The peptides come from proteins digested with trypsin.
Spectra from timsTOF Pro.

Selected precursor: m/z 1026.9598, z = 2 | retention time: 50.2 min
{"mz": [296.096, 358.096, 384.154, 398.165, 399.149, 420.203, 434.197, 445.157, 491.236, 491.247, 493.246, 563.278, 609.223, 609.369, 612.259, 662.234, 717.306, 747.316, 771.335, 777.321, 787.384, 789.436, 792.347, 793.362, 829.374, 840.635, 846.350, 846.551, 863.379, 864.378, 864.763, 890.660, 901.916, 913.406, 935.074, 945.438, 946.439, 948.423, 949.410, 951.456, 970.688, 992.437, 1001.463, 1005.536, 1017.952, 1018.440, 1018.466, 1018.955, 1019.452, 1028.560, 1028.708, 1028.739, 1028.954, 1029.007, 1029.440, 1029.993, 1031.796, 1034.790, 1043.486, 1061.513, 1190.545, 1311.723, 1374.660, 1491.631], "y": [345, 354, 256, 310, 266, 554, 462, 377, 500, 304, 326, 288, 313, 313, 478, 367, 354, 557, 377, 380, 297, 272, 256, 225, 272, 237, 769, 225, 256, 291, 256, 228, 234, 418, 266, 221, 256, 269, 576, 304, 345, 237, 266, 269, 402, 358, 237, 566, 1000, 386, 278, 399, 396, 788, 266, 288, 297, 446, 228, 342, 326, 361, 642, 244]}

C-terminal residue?
Residue: lysine (K).

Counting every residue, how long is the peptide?
The peptide has 20 residues.

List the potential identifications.
YSNDGAALAELEEQAASADK (99%)

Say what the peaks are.
420.203 -> y4; 491.247 -> y5; 662.234 -> b7-NH3; 787.384 -> y16++; 792.347 -> b8; 846.350 -> b9-NH3; 863.379 -> b9; 901.916 -> y18++; 945.438 -> y19++; 948.423 -> y9; 992.437 -> b10; 1017.952 -> parent-H2O++; 1018.466 -> parent-NH3++; 1043.486 -> y10-H2O; 1061.513 -> y10; 1190.545 -> y11; 1374.660 -> y13; 1491.631 -> b14